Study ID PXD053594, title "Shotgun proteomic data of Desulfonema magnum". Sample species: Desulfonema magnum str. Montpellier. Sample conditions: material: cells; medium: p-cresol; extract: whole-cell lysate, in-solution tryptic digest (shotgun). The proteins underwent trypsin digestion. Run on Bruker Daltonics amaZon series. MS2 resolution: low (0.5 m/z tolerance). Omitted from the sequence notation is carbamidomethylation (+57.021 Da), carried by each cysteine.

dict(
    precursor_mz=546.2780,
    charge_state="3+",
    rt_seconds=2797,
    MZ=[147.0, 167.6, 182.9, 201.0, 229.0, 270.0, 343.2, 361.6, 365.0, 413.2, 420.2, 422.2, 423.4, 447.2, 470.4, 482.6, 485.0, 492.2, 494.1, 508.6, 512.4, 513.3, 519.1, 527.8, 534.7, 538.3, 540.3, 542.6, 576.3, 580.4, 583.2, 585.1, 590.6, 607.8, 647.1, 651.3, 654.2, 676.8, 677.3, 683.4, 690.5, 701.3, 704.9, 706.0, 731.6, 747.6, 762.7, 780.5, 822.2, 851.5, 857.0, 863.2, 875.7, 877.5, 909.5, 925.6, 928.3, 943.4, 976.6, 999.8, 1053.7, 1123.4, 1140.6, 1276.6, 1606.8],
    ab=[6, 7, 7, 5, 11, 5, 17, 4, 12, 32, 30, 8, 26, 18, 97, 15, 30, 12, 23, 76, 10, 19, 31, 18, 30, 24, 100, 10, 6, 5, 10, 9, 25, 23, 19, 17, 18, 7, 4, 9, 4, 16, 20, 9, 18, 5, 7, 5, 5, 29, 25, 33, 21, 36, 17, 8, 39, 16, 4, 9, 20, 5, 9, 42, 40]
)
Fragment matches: 423.4 -> y3, 538.3 -> y4, 270.0 -> y4(2+), 651.3 -> y5, 780.5 -> y6, 909.5 -> y7, 519.1 -> y8(2+), 704.9 -> y11(2+), 470.4 -> y11(3+), 762.7 -> y12(2+), 508.6 -> y12(3+), 229.0 -> b2, 365.0 -> b6(2+), 494.1 -> b8(2+), 607.8 -> b10(2+), 420.2 -> b7-H2O(2+), 485.0 -> b8-H2O(2+), 201.0 -> a2, 583.2 -> y9(2+) or b5-NH3, 540.3 -> precursor-H2O(3+)
Top hit: LDDQKKEEIDFTR (prob. 99%)
Mods: none; Theoretical neutral mass: 1635.8104 Da; Intensity explained: 45%; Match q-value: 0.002; Source protein: ATP synthase epsilon chain (atpC, A0A975BWT5); Protein positions: 100-112